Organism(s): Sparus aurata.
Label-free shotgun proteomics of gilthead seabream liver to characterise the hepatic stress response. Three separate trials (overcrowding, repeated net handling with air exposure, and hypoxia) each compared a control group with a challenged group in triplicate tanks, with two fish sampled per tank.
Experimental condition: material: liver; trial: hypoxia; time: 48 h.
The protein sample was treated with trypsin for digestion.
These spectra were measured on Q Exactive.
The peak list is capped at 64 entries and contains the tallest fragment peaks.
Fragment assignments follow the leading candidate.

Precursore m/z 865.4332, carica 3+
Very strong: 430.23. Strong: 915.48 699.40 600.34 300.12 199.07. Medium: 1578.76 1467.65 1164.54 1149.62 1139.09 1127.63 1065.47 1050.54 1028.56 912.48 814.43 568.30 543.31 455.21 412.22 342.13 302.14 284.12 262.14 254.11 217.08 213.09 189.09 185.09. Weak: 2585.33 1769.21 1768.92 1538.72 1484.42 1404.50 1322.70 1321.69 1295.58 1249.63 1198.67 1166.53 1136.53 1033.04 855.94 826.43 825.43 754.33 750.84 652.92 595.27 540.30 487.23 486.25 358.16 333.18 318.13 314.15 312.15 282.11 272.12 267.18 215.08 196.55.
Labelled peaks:
int(PD-CO): 185.09
a2: 189.09
b2-H2O: 199.07
int(PD): 213.09
b2: 217.08
y2: 262.14
int(DVG): 272.12
int(PAD): 284.12
b3-H2O: 300.12
b3: 318.13
y3: 333.18
y4-H2O: 412.22
y4: 430.23
y5: 543.31
y6: 600.34
y7: 699.40
y8: 814.43
y9: 915.48
y10: 1028.56
y20++: 1033.04
b10: 1065.47
y11: 1127.63
y22++: 1139.09
b11: 1164.54
y12: 1198.67
b12: 1295.58
b14: 1467.65
Proposed peptide: DTTPDELLSAVMTAVLTDVGLPADK and a sodium ion in place of a proton (+21.982 Da), position not fixed by the fragments - 90%
Species: Sparus aurata
Observed mass: 2593.278 Da